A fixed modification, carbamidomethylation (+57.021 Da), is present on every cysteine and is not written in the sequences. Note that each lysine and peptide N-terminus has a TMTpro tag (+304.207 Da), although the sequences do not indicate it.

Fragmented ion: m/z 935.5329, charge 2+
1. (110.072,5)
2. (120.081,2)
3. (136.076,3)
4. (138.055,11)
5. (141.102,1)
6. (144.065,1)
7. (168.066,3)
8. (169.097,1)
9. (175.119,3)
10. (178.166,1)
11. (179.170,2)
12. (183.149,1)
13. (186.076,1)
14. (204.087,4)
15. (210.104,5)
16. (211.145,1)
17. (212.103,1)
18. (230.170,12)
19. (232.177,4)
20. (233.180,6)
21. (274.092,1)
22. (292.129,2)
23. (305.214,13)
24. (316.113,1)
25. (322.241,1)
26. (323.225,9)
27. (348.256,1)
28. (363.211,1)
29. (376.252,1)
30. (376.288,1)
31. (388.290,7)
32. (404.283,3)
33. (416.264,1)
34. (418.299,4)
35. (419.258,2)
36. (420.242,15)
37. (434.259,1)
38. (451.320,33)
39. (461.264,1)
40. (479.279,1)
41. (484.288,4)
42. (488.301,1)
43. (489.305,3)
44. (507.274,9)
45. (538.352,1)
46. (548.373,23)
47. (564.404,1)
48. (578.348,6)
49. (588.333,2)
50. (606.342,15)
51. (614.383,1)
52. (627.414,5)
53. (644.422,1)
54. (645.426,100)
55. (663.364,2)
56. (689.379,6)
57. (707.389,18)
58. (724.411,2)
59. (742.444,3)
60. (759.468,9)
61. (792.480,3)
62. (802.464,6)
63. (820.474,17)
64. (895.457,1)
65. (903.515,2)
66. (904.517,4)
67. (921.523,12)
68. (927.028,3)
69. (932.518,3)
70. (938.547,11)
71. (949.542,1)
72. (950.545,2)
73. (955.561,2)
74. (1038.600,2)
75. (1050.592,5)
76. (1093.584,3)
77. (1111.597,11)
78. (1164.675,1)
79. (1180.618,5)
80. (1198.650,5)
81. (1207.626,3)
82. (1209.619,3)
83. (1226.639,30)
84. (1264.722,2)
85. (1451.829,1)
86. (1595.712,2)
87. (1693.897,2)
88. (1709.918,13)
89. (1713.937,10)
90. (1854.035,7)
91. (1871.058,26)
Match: DSVTLTW[Trp->Kynurenin]NPPK
Match probability: 90%
Alternatives: none found
Modified residues: oxidation to kynurenine on W7
Monoisotopic mass: 1869.0493 Da
Precursor mass error: +1.0 ppm
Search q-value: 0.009
Protein: Titin (TTN, A0A9F5I8Y1)
Protein positions: 16026-16036
Precursor neutral mass: 1869.051 Da
Assignments: 212.10 is internal NP; 292.13 is internal TW[Trp->Kynurenin]; 305.21 is cleaved tag; 420.24 is b1; 451.32 is y1; 479.28 is a2; 507.27 is b2; 548.37 is y2; 578.35 is a3; 588.33 is b3-H2O; 606.34 is b3; 627.41 is y3-H2O; 645.43 is y3; 689.38 is b4-H2O; 707.39 is b4; 742.44 is y4-NH3; 759.47 is y4; 792.48 is a5; 802.46 is b5-H2O; 820.47 is b5; 903.52 is b6-H2O; 921.52 is b6; 932.52 is y5-NH3; 949.54 is y5; 1050.59 is y6; 1093.58 is b7-H2O; 1111.60 is b7; 1207.63 is b8-H2O; 1264.72 is y8

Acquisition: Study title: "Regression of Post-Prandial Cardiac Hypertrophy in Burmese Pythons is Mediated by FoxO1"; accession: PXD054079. Origin (species): Python bivittatus. Sample conditions: material: heart ventricle tissue; mixed: pooled feeding timepoints (TMT multiplex). Enzymatic digestion was performed using trypsin. Measured on Q Exactive HF-X. Note that fragments of known charge are reported as if singly charged.